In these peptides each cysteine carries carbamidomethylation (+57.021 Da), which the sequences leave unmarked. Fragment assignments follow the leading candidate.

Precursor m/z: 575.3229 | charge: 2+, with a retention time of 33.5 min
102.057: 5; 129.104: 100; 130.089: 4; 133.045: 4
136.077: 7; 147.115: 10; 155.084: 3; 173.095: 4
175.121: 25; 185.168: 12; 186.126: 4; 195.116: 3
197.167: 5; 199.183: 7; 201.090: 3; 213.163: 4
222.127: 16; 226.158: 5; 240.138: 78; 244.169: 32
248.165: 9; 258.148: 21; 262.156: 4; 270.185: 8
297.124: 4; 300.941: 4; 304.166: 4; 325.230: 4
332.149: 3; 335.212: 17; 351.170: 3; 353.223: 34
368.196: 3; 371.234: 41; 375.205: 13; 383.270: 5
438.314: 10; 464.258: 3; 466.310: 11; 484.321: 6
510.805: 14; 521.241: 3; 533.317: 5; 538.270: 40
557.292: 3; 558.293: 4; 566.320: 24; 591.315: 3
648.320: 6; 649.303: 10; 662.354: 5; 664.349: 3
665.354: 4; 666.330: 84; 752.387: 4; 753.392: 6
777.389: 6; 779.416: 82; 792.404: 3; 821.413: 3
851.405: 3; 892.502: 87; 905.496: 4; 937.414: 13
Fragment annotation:
175.121,y1+ +R
304.166,y2+ +E
375.205,y3+ +A
538.270,y4+ +Y
666.330,y5+ +Q
779.416,y6+ +I
892.502,y7+ +L
510.805,y8++ +K
258.148,b2+ +EK
371.234,b3+ +L
484.321,b4+ +I
521.241,y4-NH3+
648.320,y5-H2O+
649.303,y5-NH3+
240.138,b2-H2O+
353.223,b3-H2O+
466.310,b4-H2O+
102.057,a1+
566.320,prec-H2O++
173.095,int AE-CO
201.090,int AE
136.077,immonium Y
Possible peptides:
#1 EKLIQYAER [99%]
Chemical formula: C51H84N14O16
Calculated monoisotopic mass: 1148.6190 Da
Explained intensity: 63%
Order not shown by the fragments: none

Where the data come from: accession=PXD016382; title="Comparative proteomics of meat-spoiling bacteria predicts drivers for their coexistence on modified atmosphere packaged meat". Experimental condition: material: bacterial cells; medium: meat simulation medium; time: exponential growth phase. Proteolysis: trypsin. The peptide ions were fragmented by HCD; the mass spectrometer was Q Exactive HF-X.